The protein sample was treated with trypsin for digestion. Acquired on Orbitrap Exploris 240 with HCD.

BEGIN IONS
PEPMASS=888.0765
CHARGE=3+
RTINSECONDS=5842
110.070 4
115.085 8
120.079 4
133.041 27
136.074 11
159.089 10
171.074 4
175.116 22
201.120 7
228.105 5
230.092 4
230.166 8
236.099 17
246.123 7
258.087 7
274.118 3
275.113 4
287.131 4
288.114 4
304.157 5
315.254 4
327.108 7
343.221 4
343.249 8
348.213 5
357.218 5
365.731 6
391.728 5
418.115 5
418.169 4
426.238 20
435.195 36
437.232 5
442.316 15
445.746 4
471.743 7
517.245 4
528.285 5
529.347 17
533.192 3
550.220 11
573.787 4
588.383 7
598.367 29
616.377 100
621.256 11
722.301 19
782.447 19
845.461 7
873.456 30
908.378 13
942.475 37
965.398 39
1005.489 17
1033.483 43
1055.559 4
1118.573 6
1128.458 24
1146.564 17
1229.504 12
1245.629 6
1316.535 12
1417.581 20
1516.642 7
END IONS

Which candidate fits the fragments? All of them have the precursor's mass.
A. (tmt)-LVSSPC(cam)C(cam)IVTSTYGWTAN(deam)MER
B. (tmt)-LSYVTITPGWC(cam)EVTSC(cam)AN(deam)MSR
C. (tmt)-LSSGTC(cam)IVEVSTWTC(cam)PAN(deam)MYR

A: (tmt)-LVSSPC(cam)C(cam)IVTSTYGWTAN(deam)MER. Count of matched b and y ions: 20 for A, 2 for B and 2 for C.

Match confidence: firm, 99%
Explained peaks: b4 616.377, b7 1033.483, y8 965.398, y3 435.195, b6 873.456, b4-H2O 598.367, Imm-C(cam) 133.041, y9 1128.458, y1 175.116, y12 1417.581, y6 722.301, a7 1005.489, b8 1146.564, b3 529.347, b2 442.316, y7 908.378, y11 1316.535, y10 1229.504, Imm-Y 136.074, y4 550.220, y5 621.256, Imm-W 159.089, b1 343.249, intact tag 230.166, a6 845.461, a4 588.383, y13 1516.642, int C(cam)I-CO 246.123, int VT 201.120, int PC(cam) 258.087, a8 1118.573, b9 1245.629, int PC(cam)C(cam) 418.115, y2 304.157, y3-NH3 418.169, y2-NH3 287.131, a1 315.254, int PC(cam)-CO 230.092, int TAN(deam) 288.114, int C(cam)I 274.118, y4-NH3 533.192